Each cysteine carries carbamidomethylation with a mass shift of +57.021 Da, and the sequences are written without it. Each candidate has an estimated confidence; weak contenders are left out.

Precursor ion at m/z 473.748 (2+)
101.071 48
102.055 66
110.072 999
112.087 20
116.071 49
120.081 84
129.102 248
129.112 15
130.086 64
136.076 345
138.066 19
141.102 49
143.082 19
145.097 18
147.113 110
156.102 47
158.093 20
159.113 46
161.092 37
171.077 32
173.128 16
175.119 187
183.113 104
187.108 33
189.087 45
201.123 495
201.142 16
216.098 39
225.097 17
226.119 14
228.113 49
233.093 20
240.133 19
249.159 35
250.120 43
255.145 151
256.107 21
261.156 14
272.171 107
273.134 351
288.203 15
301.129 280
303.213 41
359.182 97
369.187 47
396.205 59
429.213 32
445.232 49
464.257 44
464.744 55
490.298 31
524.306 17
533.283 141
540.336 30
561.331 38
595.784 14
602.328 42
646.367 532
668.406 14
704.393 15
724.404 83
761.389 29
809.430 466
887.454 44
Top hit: HYIFNPR - 99%
PTMs: none
Molecular formula: C45H63N13O10
Theoretical neutral mass: 945.4821 Da
Cleavages seen: 5 of 6
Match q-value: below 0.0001
Observed mass: 945.481 Da
Matched peaks: y1 at 175.12 | y2 at 272.17 | y4 at 533.28 | y5 at 646.37 | y6 at 809.43 | b2 at 301.13 | y1-NH3 at 158.09 | y2-NH3 at 255.15 | y3-NH3 at 369.19 | b3-H2O at 396.21 | a2 at 273.13 | p-H2O 2+ at 464.74 | imm H at 110.07 | imm R-NH3 at 112.09 | imm F at 120.08 | imm R at 129.11 | imm Y at 136.08

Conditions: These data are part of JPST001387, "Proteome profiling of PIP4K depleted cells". Organism(s): Homo sapiens. The sample: strain: U2OS; material: cells. The digesting enzyme was trypsin. The experiment used Q Exactive as its mass spectrometer.